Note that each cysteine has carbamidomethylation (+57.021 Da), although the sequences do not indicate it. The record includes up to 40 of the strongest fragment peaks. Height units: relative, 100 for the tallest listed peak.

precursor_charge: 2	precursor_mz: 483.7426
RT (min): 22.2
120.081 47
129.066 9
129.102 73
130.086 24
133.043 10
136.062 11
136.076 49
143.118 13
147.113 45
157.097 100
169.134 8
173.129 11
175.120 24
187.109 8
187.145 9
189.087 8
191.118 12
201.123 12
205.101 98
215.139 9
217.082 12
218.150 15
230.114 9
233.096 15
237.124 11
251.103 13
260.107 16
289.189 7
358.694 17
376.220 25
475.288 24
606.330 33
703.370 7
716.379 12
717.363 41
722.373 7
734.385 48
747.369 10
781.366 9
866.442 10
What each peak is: 147.113: y1; 218.150: y2; 289.189: y3; 376.220: y4; 475.288: y5; 606.330: y6; 734.385: y7; 233.096: b2; 129.102: y1-H2O; 130.086: y1-NH3; 201.123: y2-NH3; 716.379: y7-H2O; 717.363: y7-NH3; 358.694: y7-H2O 2+; 205.101: a2; 187.109: VS internal; 230.114: SAA internal; 260.107: MQ internal
Putative peptide: TMQMVSAAK, probability 0.99
Modifications: none | Molecular formula: C39H71N11O13S2 | Theoretical neutral mass: 965.4674 Da | Explained intensity: 57% | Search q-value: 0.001 | Measured neutral mass: 965.471 Da | Order not fixed by the main ion series: T1-M2

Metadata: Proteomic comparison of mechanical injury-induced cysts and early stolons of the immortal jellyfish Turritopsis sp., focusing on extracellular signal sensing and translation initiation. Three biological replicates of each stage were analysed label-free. The sample: organism: Turritopsis sp; material: cyst; treatment: mechanical injury. The digestion used trypsin. Spectra were acquired by HCD fragmentation; the instrument was LTQ Orbitrap.